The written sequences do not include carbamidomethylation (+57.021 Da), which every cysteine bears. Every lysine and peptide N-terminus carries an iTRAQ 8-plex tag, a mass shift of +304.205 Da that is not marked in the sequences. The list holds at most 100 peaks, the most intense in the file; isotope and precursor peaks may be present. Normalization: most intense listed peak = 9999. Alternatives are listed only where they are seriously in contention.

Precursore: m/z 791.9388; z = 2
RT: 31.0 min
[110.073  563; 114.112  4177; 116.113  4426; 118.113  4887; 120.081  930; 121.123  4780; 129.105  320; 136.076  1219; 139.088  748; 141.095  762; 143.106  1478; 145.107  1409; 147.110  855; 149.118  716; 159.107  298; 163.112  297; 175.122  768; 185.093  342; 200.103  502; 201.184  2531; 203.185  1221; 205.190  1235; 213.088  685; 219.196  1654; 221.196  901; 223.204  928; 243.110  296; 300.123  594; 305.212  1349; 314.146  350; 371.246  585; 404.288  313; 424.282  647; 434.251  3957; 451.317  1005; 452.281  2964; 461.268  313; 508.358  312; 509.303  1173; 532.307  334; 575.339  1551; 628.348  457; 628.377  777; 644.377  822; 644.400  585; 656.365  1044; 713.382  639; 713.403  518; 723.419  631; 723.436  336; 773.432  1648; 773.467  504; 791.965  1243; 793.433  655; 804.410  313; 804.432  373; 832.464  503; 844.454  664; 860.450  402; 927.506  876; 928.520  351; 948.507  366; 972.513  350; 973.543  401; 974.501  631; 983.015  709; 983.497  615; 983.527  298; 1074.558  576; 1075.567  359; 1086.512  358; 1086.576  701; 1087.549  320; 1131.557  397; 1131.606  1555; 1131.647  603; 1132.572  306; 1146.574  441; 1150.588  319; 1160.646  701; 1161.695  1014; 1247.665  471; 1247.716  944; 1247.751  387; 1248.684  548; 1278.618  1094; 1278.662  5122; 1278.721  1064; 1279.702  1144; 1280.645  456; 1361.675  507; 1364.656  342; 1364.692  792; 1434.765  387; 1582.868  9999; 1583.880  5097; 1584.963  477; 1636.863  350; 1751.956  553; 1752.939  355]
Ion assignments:
  118.11 reporter ion
  116.11 reporter ion
  114.11 reporter ion
  452.28 b1
  1131.61 y9
  305.21 cleaved tag
  509.30 b2
  656.37 b3
  451.32 y1
  927.51 y7
  628.38 a3
  424.28 a1
  974.50 b7
  713.40 b4
  832.46 a5
  860.45 b5
  723.44 y5
Interpretation: FGFGFGGTGK (90%)
Modifications: only the fixed ones; Monoisotopic mass: 1581.8765 Da; Cleavages seen: 7 of 9; Organism: Felis catus; Order taken from the database: T8-G9

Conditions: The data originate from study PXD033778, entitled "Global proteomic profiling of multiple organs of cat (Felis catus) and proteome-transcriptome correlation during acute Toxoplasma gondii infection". The biological material was derived from Felis catus. Sample details: time: 7 days post-infection. Proteins were cut into peptides with trypsin. The instrument in this experiment was TripleTOF 5600.